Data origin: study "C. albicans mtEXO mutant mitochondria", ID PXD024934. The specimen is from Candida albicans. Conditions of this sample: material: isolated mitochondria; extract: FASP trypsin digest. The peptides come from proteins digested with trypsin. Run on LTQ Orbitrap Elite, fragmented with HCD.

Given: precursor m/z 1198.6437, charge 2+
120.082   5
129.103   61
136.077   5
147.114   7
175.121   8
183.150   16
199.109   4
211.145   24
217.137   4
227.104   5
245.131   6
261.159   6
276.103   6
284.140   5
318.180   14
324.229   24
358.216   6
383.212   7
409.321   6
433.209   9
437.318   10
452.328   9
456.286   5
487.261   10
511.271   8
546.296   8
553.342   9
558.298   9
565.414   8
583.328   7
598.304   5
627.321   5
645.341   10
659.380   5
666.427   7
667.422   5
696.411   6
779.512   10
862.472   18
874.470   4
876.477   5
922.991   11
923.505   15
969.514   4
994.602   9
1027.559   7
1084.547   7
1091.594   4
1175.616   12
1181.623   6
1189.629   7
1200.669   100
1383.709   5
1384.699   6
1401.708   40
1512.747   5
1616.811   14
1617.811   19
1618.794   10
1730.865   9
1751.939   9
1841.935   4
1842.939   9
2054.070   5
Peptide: DVKPLLISQ[Deamidated]PEGPSFQIIDGNK (prob. 0.55) or DVKPLLISQPEGPSFQIIDGNK picked at isotope +1 (prob. 0.35)
A deamidated peptide is hard to tell from a heavier isotope of the unmodified one.
Protein match: Amine oxidase (AMO2, Q59KV5)
Organism: Candida albicans
Labelled peaks for the first candidate:
120.082   5 (imm(F))
129.103   61 (y1-H2O)
136.077   5 (n/a)
147.114   7 (y1)
175.121   8 (n/a)
183.150   16 (n/a)
199.109   4 (n/a)
211.145   24 (n/a)
217.137   4 (n/a)
227.104   5 (n/a)
245.131   6 (n/a)
261.159   6 (y2)
276.103   6 (n/a)
284.140   5 (n/a)
318.180   14 (y3)
324.229   24 (int. PLL)
358.216   6 (n/a)
383.212   7 (n/a)
409.321   6 (n/a)
433.209   9 (y4)
437.318   10 (int. PLLI)
452.328   9 (int. KPLL)
456.286   5 (n/a)
487.261   10 (n/a)
511.271   8 (n/a)
546.296   8 (y5)
553.342   9 (b5)
558.298   9 (n/a)
565.414   8 (n/a)
583.328   7 (n/a)
598.304   5 (n/a)
627.321   5 (n/a)
645.341   10 (n/a)
659.380   5 (y6)
666.427   7 (b6)
667.422   5 (n/a)
696.411   6 (n/a)
779.512   10 (b7)
862.472   18 (n/a)
874.470   4 (n/a)
876.477   5 (n/a)
922.991   11 (n/a)
923.505   15 (n/a)
969.514   4 (n/a)
994.602   9 (n/a)
1027.559   7 (y19++)
1084.547   7 (n/a)
1091.594   4 (y20++)
1175.616   12 (y11)
1181.623   6 (n/a)
1189.629   7 (n/a)
1200.669   100 (n/a)
1383.709   5 (y13-H2O)
1384.699   6 (y13-NH3)
1401.708   40 (y13)
1512.747   5 (y14-H2O)
1616.811   14 (n/a)
1617.811   19 (y15)
1618.794   10 (n/a)
1730.865   9 (y16)
1751.939   9 (n/a)
1841.935   4 (n/a)
1842.939   9 (n/a)
2054.070   5 (n/a)